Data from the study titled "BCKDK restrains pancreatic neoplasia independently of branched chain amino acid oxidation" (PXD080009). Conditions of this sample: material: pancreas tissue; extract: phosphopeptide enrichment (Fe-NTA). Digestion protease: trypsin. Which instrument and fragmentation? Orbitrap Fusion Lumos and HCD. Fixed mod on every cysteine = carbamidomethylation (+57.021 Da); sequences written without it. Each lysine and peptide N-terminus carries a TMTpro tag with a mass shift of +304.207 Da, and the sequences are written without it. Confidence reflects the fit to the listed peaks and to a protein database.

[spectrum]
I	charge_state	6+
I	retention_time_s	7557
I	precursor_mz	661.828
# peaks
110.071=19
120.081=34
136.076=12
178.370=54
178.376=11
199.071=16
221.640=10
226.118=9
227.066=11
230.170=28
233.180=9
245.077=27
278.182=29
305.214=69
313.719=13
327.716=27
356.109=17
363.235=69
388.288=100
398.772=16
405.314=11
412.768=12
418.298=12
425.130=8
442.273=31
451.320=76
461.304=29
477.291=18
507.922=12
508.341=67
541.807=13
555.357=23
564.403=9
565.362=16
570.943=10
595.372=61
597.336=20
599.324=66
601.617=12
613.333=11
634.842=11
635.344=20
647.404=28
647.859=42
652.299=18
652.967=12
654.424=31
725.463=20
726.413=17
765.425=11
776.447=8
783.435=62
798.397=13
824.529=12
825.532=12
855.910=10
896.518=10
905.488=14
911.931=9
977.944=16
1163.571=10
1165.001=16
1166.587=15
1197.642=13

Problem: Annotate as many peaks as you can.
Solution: 451.32: y1; 508.34: y2; 595.37: y3; 726.41: y4; 783.44: y5; 896.52: y6; 442.27: b1; 221.64: b1++; 555.36: b2; 278.18: b2++; 654.42: b3; 327.72: b3++; 725.46: b4; 363.24: b4++; 824.53: b5; 412.77: b5++; 477.29: b6++; 541.81: b7++; 1197.64: b8; 599.32: b8++; 634.84: b9++; 765.43: y5-H2O; 798.40: b12-H3PO4++; 855.91: b13-H3PO4++; 977.94: b15-H3PO4++; 227.07: int(ED-H2O); 245.08: int(ED); 647.40: int(DVK); 776.45: int(EDVK); 110.07: imm. H; 305.21: whole tag; 825.53: b5 iso1

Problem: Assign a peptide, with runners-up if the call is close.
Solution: HLVAVEEDAES[Phospho]EDEDEEDVKLLGMSGK
How sure: 99%

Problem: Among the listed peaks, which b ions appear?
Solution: b1, b2, b3, b4, b5, b6, b7, b8 and b9.

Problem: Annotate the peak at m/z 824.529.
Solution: Ion b5 is the peak at m/z 824.529: the first 5 residues (HLVAV), charge 1+.